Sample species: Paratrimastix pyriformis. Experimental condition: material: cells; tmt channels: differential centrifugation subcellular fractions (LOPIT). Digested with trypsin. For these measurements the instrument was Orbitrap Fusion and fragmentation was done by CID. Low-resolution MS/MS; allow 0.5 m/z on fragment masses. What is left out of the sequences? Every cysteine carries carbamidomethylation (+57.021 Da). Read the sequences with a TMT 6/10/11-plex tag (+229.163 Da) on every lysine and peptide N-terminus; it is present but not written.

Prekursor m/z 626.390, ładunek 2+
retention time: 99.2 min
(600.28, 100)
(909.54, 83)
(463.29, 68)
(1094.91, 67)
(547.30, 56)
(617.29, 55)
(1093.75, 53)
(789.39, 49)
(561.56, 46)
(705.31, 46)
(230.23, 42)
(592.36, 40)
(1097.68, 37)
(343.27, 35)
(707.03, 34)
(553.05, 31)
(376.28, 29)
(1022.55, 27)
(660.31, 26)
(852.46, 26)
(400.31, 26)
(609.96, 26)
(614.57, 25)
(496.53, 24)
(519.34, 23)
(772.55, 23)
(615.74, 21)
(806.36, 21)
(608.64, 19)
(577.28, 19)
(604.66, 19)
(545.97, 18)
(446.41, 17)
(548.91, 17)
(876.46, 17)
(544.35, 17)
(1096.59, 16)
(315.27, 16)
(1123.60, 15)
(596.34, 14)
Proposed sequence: LGFIESK (prob. 99%)
Modifications: only the fixed ones | Elemental formula: C53[13C]8H100N10[15N]2O15 | Protein: F-box domain-containing protein (PAPYR_2684, A0ABQ8UNU8) | Protein positions: 154-160 | Organism: Paratrimastix pyriformis | Precursor neutral mass: 1250.765 Da
Peak assignments: {"315.27": "a1", "343.27": "b1", "376.28": "y1", "400.31": "b2", "446.41": "y6-H2O²⁺ or y2-NH3", "463.29": "y2", "519.34": "a3", "547.30": "b3", "592.36": "y3", "617.29": "parent-H2O²⁺", "660.31": "b4", "705.31": "y4", "789.39": "b5", "852.46": "y5", "876.46": "b6", "909.54": "y6"}